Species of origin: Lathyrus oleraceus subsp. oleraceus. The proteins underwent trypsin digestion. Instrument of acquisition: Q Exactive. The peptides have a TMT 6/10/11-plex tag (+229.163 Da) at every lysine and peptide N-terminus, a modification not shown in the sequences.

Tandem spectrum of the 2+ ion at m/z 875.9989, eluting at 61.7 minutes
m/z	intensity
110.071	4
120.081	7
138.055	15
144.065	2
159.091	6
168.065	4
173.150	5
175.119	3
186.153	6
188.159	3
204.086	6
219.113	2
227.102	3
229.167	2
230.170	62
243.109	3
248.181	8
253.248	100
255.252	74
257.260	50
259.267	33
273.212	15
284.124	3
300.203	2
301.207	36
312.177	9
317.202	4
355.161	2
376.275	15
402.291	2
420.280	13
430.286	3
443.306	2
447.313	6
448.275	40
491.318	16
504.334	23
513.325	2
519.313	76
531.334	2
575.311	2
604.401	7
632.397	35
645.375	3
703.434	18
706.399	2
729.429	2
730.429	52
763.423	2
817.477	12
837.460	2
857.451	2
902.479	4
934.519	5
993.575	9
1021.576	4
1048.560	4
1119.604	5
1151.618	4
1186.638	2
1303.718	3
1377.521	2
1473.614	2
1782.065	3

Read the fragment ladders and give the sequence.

Given a precursor m/z of 875.9989 and a charge of 2+, the neutral mass equals 1749.983 Da.

Reading the y ions from the C-terminus, with water plus a proton (19.018) as the start:
y1 376.275: +357.257 = K(+229.16)
y2 447.313: +71.038 = A
y3 504.334: +57.021 = G
y5 730.429: +226.095 = possibly E + P (order not shown)
y7 934.519: +204.090 = possibly F + G (order not shown)
y8 1048.560: +114.041 = N
y9 1119.604: +71.044 = A
y11 1303.718: +184.114 = possibly A + L/I (order not shown)
From: last y ion; to: whole peptide (MH+); difference: 447.27 = possibly A + F, after taking off the terminal +229.16 (order not shown)

Start at 1.007 (a proton) and follow the b series from the N-terminus:
b1 301.207: +300.200 = A with the terminal +229.16
b2 448.275: +147.068 = F
b3 519.313: +71.038 = A
b4 632.397: +113.084 = L/I
b5 703.434: +71.037 = A
b6 817.477: +114.043 = N
b8 1021.576: +204.099 = possibly F + G (order not shown)

Putting the steps together: AFALAN[204.099 Da][226.095 Da]GAK. This is not a full sequence. L stands for leucine or isoleucine, which have the same mass.

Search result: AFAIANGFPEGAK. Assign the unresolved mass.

GF accounts for the 204.099 gap (calc. 204.090).
PE accounts for the 226.095 gap (calc. 226.095).
Peptide mass: 1749.982 Da (calculated).

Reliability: confident
Assignments: 120.08 imm. F, 219.11 int. FA, 227.10 int. PE, 230.17 whole tag, 243.11 int. ANG, 273.21 a1, 284.12 int. PEG, 301.21 b1, 355.16 int. PEGA, 376.28 y1, 420.28 a2, 430.29 y2-NH3, 447.31 y2, 448.28 b2, 491.32 a3, 504.33 y3, 519.31 b3, 604.40 a4, 632.40 b4, 703.43 b5, 730.43 y5, 817.48 b6, 934.52 y7, 993.58 a8, 1021.58 b8, 1048.56 y8, 1119.60 y9, 1303.72 y11